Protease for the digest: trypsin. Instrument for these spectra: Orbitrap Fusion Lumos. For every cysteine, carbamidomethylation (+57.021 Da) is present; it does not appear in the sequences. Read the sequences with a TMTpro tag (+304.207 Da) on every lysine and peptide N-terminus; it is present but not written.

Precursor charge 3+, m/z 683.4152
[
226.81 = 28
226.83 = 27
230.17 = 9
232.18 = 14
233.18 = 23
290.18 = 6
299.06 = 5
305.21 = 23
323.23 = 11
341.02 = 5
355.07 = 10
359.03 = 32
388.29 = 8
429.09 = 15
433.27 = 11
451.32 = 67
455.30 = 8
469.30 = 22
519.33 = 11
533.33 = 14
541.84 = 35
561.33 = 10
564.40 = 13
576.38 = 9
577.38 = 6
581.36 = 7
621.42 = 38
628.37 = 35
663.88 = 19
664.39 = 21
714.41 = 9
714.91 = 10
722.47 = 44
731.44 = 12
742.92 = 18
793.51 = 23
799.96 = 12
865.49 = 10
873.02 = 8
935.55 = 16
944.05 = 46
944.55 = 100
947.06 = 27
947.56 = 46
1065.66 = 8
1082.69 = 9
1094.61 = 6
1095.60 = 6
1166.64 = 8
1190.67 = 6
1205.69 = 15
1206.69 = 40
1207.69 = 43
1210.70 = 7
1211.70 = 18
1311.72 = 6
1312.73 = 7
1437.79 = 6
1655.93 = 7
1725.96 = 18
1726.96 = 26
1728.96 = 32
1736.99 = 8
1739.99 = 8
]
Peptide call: KAEQW[Trp->Kynurenin]ATGLK - fairly confident, 90%
Modified residues: oxidation to kynurenine on W5
Formula: C74[13C]21H157N17[15N]6O25
Mass error: -0.5 ppm
Matched intensity: 32%
Backbone bonds with an ion: 8 of 9
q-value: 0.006
Observed mass: 2047.224 Da
Peak labels: intact tag (305.21), y1 (451.32), b3^2+ (469.30), b4^2+ (533.33), y2 (564.40), y3 (621.42), b5^2+ (628.37), b6^2+ (663.88), b6^2+ iso1 (664.39), b7^2+ (714.41), b7^2+ iso1 (714.91), y4 (722.47), b8^2+ (742.92), y5 (793.51), b4 (1065.66), y7-NH3 (1094.61), y9 (1311.72), y9 iso1 (1312.73)